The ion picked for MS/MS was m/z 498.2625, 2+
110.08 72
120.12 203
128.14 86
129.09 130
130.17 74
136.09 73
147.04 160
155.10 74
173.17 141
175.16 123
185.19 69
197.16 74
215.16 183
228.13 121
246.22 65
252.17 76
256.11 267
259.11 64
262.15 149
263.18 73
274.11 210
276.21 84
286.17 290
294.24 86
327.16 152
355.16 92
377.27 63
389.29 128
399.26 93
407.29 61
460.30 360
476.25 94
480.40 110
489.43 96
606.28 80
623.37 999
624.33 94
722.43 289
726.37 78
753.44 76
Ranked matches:
1) DGTVYAITR - confident
Mods: none
Monoisotopic mass: 994.5084 Da
Backbone bonds with an ion: 7 of 8
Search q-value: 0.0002
Neutral mass: 994.510 Da
Fragment assignments: 136.09: Y immonium, 155.10: b2-H2O+, 173.17: b2+, 175.16: y1+, 246.22: a3+, 256.11: b3-H2O+, 259.11: y2-NH3+, 274.11: b3+, 276.21: y2+, 355.16: b4-H2O+, 389.29: y3+, 460.30: y4+, 489.43: precursor-H2O++, 606.28: y5-NH3+, 623.37: y5+, 624.33: y5+ 13C, 722.43: y6+

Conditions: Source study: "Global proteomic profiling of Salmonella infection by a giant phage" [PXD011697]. The sample is from Salmonella phage SPN3US. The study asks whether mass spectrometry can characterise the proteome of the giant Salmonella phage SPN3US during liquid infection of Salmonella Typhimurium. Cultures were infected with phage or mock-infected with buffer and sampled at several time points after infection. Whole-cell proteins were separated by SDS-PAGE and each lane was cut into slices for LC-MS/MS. Conditions of this sample: material: cells; medium: M9CA medium with glucose. The digesting enzyme was trypsin. The mass spectrometer used for acquisition was Orbitrap Fusion Lumos. The fragment scans are low resolution (about ±0.5 m/z).